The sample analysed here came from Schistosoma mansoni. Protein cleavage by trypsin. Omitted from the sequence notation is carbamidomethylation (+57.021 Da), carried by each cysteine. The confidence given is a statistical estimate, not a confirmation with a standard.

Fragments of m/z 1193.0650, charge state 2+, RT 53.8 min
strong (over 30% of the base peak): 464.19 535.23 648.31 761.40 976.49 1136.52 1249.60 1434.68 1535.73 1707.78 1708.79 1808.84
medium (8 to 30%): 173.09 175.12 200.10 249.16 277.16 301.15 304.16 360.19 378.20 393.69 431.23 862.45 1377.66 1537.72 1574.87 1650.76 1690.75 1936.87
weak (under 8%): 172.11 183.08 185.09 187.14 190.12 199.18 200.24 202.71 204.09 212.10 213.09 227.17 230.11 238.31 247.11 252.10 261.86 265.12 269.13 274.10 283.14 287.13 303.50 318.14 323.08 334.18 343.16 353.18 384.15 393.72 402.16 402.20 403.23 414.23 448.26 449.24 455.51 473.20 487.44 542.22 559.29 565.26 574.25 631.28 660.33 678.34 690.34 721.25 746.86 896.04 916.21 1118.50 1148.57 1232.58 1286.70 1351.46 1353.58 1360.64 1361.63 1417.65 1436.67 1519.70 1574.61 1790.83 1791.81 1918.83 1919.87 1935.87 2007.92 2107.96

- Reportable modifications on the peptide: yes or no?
  No, none to report.

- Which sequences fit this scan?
  IYTAQTGDTGQLCNTLLACER
Confidence in the match: confident
Could also be: -

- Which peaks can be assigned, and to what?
  b11 at 1136.52 | y12 at 1434.68 | y13 at 1535.73 | b12 at 1249.60 | y4 at 535.23 | y5 at 648.31 | y15 isotope at 1708.79 | y16 at 1808.84 | y15 at 1707.78 | y8 at 976.49 | y3 at 464.19 | y6 at 761.40 | a2 at 249.16 | b2 at 277.16 | y1 at 175.12 | b3 at 378.20 | y7 at 862.45 | y17 at 1936.87 | b3-H2O at 360.19 | y14 at 1650.76 | b4-H2O at 431.23 | y11 at 1377.66 | y15-NH3 at 1690.75 | TAQ internal at 301.15 | y2 at 304.16 | TA internal at 173.09 | AQ internal at 200.10 | YT internal at 265.12 | y17-NH3 at 1919.87 | b11-H2O at 1118.50 | YT-H2O internal at 247.11 | y16-NH3 at 1791.81 | TAQ-H2O internal at 283.14 | y12-NH3 at 1417.65 | b4 at 449.24 | y11-NH3 at 1360.64 | y16-H2O at 1790.83 | QT internal at 230.11 | b12-NH3 at 1232.58 | y18 at 2007.92 | b6 at 678.34 | b5-H2O at 559.29 | TGD internal at 274.10 | b6-H2O at 660.33 | QTGD internal at 402.16 | TAQT internal at 402.20 | y2-NH3 at 287.13 | QT-H2O internal at 212.10 | y5-NH3 at 631.28 | AQ-CO internal at 172.11 | LL-CO internal at 199.18 | LL internal at 227.17

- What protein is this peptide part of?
  Succinate--CoA ligase [ADP-forming] subunit beta, mitochondrial (A0A3Q0KS94), residues 124 to 144.

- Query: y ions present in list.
  y1, y2, y3, y4, y5, y6, y7, y8, y11, y12, y13, y14, y15, y16, y17 and y18.

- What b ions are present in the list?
  b2, b3, b4, b6, b11 and b12.

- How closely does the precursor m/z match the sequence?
  Calc. m/z 1193.0623, error +2.3 ppm.